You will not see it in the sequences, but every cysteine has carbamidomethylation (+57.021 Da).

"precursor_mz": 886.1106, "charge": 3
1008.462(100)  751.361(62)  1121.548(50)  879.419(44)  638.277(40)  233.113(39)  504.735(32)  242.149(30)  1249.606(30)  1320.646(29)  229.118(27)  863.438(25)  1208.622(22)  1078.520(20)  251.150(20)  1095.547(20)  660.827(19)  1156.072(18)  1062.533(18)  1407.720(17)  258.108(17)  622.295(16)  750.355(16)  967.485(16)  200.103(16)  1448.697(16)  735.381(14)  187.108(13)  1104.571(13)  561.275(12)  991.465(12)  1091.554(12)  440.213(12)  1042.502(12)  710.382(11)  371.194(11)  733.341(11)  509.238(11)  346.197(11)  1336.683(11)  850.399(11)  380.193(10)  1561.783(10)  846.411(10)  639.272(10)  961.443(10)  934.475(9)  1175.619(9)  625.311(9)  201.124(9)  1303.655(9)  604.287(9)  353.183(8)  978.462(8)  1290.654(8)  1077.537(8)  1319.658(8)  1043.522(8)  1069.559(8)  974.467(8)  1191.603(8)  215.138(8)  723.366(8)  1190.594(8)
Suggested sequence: LHEEEIQELQAQIQEQHVQIDV 99%
Modifications: none
Matched intensity: 75%
Bonds covered: 17 of 21
Stretches of unproven order: L1-H2, E15-Q16, V18-Q19, D21-V22
Ions assigned:
  200.103 int(QA)
  201.124 int(ID-CO)
  229.118 int(ID)
  233.113 y2
  242.149 int(IQ)
  251.150 b2
  258.108 int(QE)
  346.197 y3
  353.183 int(EIQ-H2O)
  371.194 int(EIQ)
  380.193 b3
  440.213 b7^2+
  504.735 b8^2+
  509.238 b4
  561.275 b9^2+
  625.311 b10^2+
  638.277 b5
  660.827 b11^2+
  710.382 y6
  723.366 a6
  751.361 b6
  879.419 b7
  967.485 y8
  1008.462 b8
  1042.502 b17^2+
  1077.537 y9-H2O
  1078.520 y9-NH3
  1095.547 y9
  1121.548 b9
  1156.072 b19^2+
  1191.603 y10-NH3
  1208.622 y10
  1249.606 b10
  1319.658 y11-NH3
  1320.646 b11
  1336.683 y11
  1407.720 y12
  1448.697 b12
  1561.783 b13

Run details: The sample comes from Homo sapiens. Sample conditions: material: lung tissue; clinical group: adjacent non-malignant lung tissue; method: nanoLC-MS/MS, Q Exactive Plus, data-dependent, label-free. These are HCD spectra.